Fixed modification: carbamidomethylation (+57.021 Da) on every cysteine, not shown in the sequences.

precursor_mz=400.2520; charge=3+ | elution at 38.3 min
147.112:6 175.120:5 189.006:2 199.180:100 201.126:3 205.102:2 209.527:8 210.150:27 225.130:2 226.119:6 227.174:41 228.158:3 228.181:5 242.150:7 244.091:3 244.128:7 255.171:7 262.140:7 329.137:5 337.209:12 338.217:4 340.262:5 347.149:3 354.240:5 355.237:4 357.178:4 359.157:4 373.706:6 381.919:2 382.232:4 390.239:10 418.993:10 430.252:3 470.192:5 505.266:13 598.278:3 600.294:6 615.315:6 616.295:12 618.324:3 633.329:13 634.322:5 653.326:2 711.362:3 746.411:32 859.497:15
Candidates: {"LLLLLQDKDK": "99%"}
Mods: none
Chemical formula: C55H99N13O16
Monoisotopic mass: 1197.7333 Da
Mass error: +0.7 ppm
Explained intensity: 67%
Bond coverage: 8 of 9
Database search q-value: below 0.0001
Precursor neutral mass: 1197.734 Da
Residues the ladder does not order: none
Assignments:
mz,ion
147.112,y1
199.180,a2
227.174,b2
242.150,int. LQ
244.128,y2-H2O
262.140,y2
340.262,b3
355.237,int. LLQ
357.178,int. LQD
359.157,int. DKD
373.706,y6(2+)
390.239,y3
430.252,y7(2+)
505.266,y4
615.315,y5-H2O
616.295,y5-NH3
633.329,y5
746.411,y6
859.497,y7

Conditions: Organism: Homo sapiens. Sample conditions: material: spermatozoa; clinical group: healthy normozoospermic fertile. The protease here was trypsin. The mass spectrometer was Q Exactive HF.